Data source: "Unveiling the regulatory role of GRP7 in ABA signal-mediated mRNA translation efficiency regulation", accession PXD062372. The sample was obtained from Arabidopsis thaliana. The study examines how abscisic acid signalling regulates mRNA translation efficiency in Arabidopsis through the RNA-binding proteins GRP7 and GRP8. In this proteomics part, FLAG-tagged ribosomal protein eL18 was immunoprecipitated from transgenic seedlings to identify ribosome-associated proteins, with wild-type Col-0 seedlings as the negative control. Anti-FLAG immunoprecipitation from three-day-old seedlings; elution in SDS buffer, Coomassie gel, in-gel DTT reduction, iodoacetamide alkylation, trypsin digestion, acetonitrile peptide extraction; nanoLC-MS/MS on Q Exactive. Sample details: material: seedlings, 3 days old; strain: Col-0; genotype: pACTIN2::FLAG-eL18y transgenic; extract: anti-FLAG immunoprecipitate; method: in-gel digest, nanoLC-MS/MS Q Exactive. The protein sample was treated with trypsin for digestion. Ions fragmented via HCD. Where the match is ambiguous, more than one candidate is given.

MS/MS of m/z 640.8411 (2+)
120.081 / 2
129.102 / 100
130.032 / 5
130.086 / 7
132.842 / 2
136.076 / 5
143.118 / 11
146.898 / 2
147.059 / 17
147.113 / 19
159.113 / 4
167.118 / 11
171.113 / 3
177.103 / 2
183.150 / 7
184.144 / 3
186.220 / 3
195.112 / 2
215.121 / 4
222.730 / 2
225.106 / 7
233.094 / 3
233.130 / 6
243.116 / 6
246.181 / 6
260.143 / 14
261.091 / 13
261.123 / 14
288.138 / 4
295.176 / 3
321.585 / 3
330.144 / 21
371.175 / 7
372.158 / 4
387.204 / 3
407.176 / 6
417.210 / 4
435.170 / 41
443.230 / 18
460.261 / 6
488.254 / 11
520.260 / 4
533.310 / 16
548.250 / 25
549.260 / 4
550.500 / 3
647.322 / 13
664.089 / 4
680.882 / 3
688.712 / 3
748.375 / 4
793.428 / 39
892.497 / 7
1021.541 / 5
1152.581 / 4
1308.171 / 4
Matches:
* KMEVPYC(+71.04)IVK | moderate
Matched peaks:
129.102,y1-H2O
435.170,int PYC(+71.04)
793.428,y6
548.250,int PYC(+71.04)I
147.113,y1
533.310,y4
260.143,b2
647.322,int PYC(+71.04)IV
488.254,b4
130.086,y1-NH3
371.175,b3-H2O
892.497,y7
246.181,y2
460.261,a4
243.116,b2-NH3
1021.541,y8
136.076,Y immonium
1152.581,y9
748.375,b6
372.158,b3-NH3
387.204,int C(+71.04)IV